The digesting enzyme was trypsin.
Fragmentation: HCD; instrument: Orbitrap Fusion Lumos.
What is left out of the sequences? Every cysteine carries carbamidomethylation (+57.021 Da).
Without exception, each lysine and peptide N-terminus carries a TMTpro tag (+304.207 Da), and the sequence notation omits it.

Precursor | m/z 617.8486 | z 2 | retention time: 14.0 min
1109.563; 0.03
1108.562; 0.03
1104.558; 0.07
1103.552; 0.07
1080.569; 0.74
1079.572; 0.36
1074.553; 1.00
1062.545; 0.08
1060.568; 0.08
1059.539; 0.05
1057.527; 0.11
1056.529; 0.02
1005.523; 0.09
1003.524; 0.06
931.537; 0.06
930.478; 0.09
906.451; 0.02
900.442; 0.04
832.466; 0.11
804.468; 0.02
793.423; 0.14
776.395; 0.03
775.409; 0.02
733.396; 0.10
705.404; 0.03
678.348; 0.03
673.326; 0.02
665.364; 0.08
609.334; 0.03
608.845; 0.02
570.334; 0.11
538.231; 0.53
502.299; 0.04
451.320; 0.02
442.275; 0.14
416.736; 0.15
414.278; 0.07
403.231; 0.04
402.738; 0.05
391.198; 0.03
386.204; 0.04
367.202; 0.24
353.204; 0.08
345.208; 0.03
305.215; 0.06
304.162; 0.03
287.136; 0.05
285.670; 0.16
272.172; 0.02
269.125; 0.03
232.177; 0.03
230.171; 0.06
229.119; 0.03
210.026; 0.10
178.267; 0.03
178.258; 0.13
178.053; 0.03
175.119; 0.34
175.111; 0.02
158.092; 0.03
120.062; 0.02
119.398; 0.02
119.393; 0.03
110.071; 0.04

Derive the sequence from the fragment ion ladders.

In neutral form, the 2+ precursor at m/z 617.8486 has a mass of 1233.683 Da.

y ions, from the C-terminus, starting at water plus a proton (19.018):
y1 175.119: +156.101 = R
y2 304.162: +129.043 = E
y3 403.231: +99.069 = V
y4 502.299: +99.068 = V
y5 665.364: +163.065 = Y
y6 793.423: +128.059 = Q
Subtract the last y ion from the whole peptide (MH+): 441.27 = H with the terminal +304.21

b ions in order from the N-terminus, measured from a proton (1.007):
b1 442.275: +441.268 = H with the terminal +304.21
b2 570.334: +128.059 = Q
b3 733.396: +163.062 = Y
b4 832.466: +99.070 = V
b5 931.537: +99.071 = V
b6 1060.568: +129.031 = E
Beyond the last b ion, up to the whole peptide (MH+, less water): 156.11 = R

For the matched peptide, HQYVVER, the calculated mass is 1233.679 Da.

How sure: secure, 99%
Marked peaks: 110.07 (imm H); 158.09 (y1-17); 175.12 (y1); 287.14 (y2-17); 304.16 (y2); 305.22 (tag ion); 386.20 (y3-17); 391.20 (QYV internal); 403.23 (y3); 414.28 (a1); 416.74 (b4^2+); 442.28 (b1); 502.30 (y4); 570.33 (b2); 608.85 (prec-18^2+); 609.33 (prec-17^2+); 665.36 (y5); 705.40 (a3); 733.40 (b3); 775.41 (y6-18); 776.40 (y6-17); 793.42 (y6); 804.47 (a4); 832.47 (b4); 931.54 (b5); 1060.57 (b6)